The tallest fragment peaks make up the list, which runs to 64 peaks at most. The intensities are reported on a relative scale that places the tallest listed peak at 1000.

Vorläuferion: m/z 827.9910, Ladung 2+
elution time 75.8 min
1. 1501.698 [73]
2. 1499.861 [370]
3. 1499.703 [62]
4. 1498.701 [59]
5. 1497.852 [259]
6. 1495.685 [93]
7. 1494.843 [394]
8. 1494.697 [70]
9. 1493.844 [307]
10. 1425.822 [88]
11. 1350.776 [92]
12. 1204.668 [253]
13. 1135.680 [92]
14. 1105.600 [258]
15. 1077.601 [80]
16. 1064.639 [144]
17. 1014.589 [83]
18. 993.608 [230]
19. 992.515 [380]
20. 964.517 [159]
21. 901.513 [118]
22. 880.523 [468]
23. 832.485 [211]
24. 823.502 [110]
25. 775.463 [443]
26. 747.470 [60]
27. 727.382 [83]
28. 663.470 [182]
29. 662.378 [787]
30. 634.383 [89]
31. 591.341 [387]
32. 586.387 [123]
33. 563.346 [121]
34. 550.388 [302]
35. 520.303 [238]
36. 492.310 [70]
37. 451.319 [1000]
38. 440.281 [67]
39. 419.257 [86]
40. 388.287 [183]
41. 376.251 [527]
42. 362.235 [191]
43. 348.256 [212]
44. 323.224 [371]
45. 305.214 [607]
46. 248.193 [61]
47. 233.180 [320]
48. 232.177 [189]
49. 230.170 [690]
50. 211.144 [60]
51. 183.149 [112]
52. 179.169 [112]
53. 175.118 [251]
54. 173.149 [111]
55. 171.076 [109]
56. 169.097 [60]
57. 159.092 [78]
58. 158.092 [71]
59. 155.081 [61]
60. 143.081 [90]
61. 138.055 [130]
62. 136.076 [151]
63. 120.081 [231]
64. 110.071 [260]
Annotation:
451.319	y_1
550.388	y_2
663.470	y_3
823.502	y_4
880.523	y_5
993.608	y_6
1064.639	y_7
1135.680	y_8
362.235	b_1
419.257	b_2
520.303	b_3
591.341	b_4
662.378	b_5
775.463	b_6
832.485	b_7
992.515	b_8
1105.600	b_9
1204.668	b_10
492.310	a_3
563.346	a_4
634.383	a_5
747.470	a_6
964.517	a_8
1077.601	a_9
143.081	internal-AA
305.214	whole tag
Call: (tmtpro)-GGTAALGC(cam)LVK(tmtpro) (0.99)
Chemical formula: C60[13C]14H129N15[15N]4O20S
Calculated mass: 1653.9733 Da
Bonds covered: 10 of 10
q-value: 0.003

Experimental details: The analysed material came from Homo sapiens. The enzyme used for digestion was trypsin. The peptide ions were fragmented by HCD; the mass spectrometer was Orbitrap Exploris 480.